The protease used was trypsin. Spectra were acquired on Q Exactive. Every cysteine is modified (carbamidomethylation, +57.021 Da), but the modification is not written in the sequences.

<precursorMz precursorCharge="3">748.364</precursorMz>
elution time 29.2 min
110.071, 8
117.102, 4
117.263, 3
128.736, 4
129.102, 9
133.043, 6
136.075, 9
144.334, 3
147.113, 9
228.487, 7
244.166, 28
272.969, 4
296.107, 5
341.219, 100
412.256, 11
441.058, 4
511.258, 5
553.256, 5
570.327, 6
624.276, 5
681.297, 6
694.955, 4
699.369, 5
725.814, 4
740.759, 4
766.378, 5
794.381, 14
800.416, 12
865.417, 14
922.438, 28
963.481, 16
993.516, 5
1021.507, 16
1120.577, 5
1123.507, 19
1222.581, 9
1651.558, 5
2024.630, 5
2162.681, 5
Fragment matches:
  147.11 y1 +K
  244.17 y2 +P
  341.22 y3 +P
  412.26 y4 +A
  570.33 y6 +SA
  699.37 y7 +E
  800.42 y8 +T
  963.48 y9 +Y
  1123.51 y10 +C
  1222.58 y11 +V
  624.28 b6
  681.30 b7 +G
  794.38 b8 +L
  865.42 b9 +A
  922.44 b10 +G
  1021.51 b11 +V
  511.26 b11++
  1120.58 b12 +V
  553.26 y10-H2O++
  129.10 a2
  993.52 a11
  110.07 imm. H
  133.04 imm. C(cam)
  136.08 imm. Y
Possible peptides:
* GVHNSEGLAGVVCYTESAAPPK	99%
Elemental formula: C96H151N27O33S
Calculated monoisotopic mass: 2242.0688 Da
Explained intensity: 84%
Precursor neutral mass: 2242.070 Da
Residues the ladder does not order: G1-E6, S17-A18